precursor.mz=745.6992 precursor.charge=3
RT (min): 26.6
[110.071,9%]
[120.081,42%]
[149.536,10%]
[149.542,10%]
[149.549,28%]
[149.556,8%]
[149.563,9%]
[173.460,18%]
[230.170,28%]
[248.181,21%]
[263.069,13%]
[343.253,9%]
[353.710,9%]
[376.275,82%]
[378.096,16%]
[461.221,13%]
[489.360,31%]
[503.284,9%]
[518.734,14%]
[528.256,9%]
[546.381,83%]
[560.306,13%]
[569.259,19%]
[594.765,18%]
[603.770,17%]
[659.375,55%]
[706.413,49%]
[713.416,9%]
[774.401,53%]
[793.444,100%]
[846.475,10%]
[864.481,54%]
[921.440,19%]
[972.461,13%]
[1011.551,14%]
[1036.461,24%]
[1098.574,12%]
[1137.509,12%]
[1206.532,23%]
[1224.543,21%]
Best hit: (tmt)-LC(cam)GVDM(ox)DTSFASC(cam)GLK(tmt)
Confidence in the match: 99%
Modifications: a TMT 6/10/11-plex tag on the N-terminus, carbamidomethylation on C2, oxidation on M6, carbamidomethylation on C13 and a TMT 6/10/11-plex tag on K16
Molecular formula: C88[13C]8H157N21[15N]2O31S3
Calculated monoisotopic mass: 2234.0787 Da
Precursor mass error: -1.3 ppm
Intensity explained: 79%
Cleavages seen: 15 of 15
From protein: Fibrous sheath-interacting protein 2 (FSIP2, Q5CZC0)
Order not shown by the fragments: none
Interpreted peaks: 376.275 is y(1) | 489.360 is y(2) | 546.381 is y(3) | 706.413 is y(4) | 353.710 is y(4)^2+ | 793.444 is y(5) | 864.481 is y(6) | 1011.551 is y(7) | 1098.574 is y(8) | 343.253 is b(1) | 503.284 is b(2) | 560.306 is b(3) | 659.375 is b(4) | 774.401 is b(5) | 921.440 is b(6) | 1036.461 is b(7) | 1137.509 is b(8) | 1224.543 is b(9) | 846.475 is y(6)-H2O | 972.461 is b(7)-CH4SO | 1206.532 is b(9)-H2O | 263.069 is int(DM(ox)) | 378.096 is int(DM(ox)D) | 120.081 is imm. F | 230.170 is cleaved tag

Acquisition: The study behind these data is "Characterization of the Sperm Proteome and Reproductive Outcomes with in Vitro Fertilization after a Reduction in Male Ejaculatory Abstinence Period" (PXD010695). The origin of the sample is Homo sapiens. Recorded for this sample: material: sperm from semen; clinical group: normal. The digestion used trypsin. Precursors were fragmented using HCD; instrument: Orbitrap Fusion.